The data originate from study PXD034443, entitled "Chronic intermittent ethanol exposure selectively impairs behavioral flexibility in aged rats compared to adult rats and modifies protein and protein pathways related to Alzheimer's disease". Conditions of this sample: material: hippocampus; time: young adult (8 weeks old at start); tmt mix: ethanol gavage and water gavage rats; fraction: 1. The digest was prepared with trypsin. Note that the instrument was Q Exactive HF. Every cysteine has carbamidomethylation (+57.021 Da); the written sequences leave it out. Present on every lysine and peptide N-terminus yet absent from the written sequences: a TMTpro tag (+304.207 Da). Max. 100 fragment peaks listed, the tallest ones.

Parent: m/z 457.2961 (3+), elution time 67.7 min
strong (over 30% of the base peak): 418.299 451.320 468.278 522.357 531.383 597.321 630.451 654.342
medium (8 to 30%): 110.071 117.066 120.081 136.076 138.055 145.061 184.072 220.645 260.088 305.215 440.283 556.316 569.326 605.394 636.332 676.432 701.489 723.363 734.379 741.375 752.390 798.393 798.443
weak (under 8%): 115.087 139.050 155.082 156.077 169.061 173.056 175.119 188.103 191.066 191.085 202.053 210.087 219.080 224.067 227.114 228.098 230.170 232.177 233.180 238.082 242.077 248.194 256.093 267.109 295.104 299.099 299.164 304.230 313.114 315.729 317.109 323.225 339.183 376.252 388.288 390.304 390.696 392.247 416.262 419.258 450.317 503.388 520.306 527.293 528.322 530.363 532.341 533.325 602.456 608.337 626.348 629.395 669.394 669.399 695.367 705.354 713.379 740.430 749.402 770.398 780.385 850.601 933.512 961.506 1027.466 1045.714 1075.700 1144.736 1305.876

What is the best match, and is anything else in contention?
IIVAM[Oxidation]AK
Confidence: near certain

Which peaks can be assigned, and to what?
468.28,y6-NH3++
531.38,b2
451.32,y1
630.45,b3
418.30,b1
522.36,y2
305.22,whole tag
701.49,b4
605.39,y3-CH4SO
676.43,y4-CH4SO
390.30,a1
669.39,y3
740.43,y4
602.46,a3
503.39,a2

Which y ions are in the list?
y1, y2, y3 and y4.

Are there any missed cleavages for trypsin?
Zero missed sites.